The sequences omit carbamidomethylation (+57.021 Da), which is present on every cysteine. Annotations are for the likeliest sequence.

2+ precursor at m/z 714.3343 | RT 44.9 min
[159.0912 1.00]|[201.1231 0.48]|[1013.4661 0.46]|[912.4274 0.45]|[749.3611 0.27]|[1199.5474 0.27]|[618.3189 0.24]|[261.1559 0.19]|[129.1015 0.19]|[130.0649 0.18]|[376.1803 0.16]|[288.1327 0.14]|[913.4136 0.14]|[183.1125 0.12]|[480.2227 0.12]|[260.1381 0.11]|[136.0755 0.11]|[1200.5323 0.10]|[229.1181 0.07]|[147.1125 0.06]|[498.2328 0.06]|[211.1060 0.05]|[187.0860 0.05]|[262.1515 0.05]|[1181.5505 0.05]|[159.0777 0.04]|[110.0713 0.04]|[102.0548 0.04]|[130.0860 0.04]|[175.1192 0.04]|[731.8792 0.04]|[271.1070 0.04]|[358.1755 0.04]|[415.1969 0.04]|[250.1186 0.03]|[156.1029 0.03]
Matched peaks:
159.0912 W immonium
201.1231 a2
1013.4661 y7
912.4274 y6
749.3611 y5
1199.5474 y8
618.3189 y4
261.1559 y2
129.1015 y1-H2O
376.1803 y3
288.1327 internal WT
260.1381 internal WT-CO
136.0755 Y immonium
229.1181 b2
147.1125 y1
498.2328 b4-H2O
211.1060 b2-H2O
1181.5505 y8-H2O
102.0548 a1
130.0860 y1-NH3
358.1755 y3-H2O
415.1969 b3
Leading candidate: EVWTYMK[GG]DNK (firm, 99%)
Calculated mass: 1426.6551 Da
Precursor error: -0.7 ppm
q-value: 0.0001
Protein match: C3H1-type domain-containing protein (Zc3h7a, Q3UBH9)
Order not fixed by the main ion series: E1-V2

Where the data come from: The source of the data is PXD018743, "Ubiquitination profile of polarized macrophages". Biological source: Mus musculus. The study profiles protein ubiquitination in mouse macrophages polarized by different stimuli. Macrophages treated with PBS (control), LPS (pro-inflammatory) or IL-4 (alternative stimulation) were subjected to ubiquitin-remnant (K-ε-GG) peptide enrichment and label-free LC-MS/MS, one run per condition. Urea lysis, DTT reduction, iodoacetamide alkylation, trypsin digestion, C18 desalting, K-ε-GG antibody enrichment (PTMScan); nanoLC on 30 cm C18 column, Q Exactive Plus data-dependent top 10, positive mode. Recorded for this sample: material: macrophages; treatment: vehicle (PBS); extract: K-ε-GG ubiquitin remnant peptide enrichment. The protease here was trypsin. Fragmentation was done with HCD.